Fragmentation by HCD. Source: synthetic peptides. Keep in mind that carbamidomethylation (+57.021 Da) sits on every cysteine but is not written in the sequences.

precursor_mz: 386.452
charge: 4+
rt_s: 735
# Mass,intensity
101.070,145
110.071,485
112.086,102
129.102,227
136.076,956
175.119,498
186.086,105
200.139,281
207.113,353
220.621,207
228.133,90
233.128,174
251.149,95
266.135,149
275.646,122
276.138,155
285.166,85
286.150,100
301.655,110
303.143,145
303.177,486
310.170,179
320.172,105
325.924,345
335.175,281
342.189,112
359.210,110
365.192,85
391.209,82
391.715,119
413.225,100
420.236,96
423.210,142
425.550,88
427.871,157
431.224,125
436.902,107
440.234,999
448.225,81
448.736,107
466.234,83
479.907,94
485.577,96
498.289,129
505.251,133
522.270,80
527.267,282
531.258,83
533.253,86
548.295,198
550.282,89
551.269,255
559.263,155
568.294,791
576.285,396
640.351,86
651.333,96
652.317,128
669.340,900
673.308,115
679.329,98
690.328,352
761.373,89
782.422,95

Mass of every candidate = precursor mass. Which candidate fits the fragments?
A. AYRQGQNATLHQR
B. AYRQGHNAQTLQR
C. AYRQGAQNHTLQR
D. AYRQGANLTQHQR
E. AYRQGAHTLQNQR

Choice D, AYRQGANLTQHQR. Looking at matched b and y ions, we get 8 for A, 5 for B, 6 for C, 14 for D and 6 for E.

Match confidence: 0.99
Peak labels: 440.234 -> y(3), 136.076 -> immonium Y, 669.340 -> y(5), 568.294 -> y(4), 175.119 -> y(1), 303.177 -> y(2), 110.071 -> immonium H, 576.285 -> b(5), 207.113 -> a(2), 335.175 -> y(5)++, 200.139 -> int(NL-CO), 551.269 -> y(4)-NH3, 220.621 -> y(3)++, 548.295 -> a(5), 559.263 -> b(5)-NH3, 276.138 -> y(4)-NH3++, 101.070 -> immonium Q, 423.210 -> y(3)-NH3, 505.251 -> int(YRQG), 652.317 -> y(5)-NH3, 391.715 -> y(6)++, 342.189 -> int(RQG), 436.902 -> y(11)+++, 448.736 -> y(7)++, 186.086 -> int(QG), 320.172 -> int(YR), 112.086 -> immonium R-NH3, 413.225 -> int(RQGA), 286.150 -> y(2)-NH3, 651.333 -> y(5)-H2O, 782.422 -> y(6), 228.133 -> int(NL), 550.282 -> y(4)-H2O, 761.373 -> b(7), 285.166 -> y(2)-H2O, 391.209 -> b(3)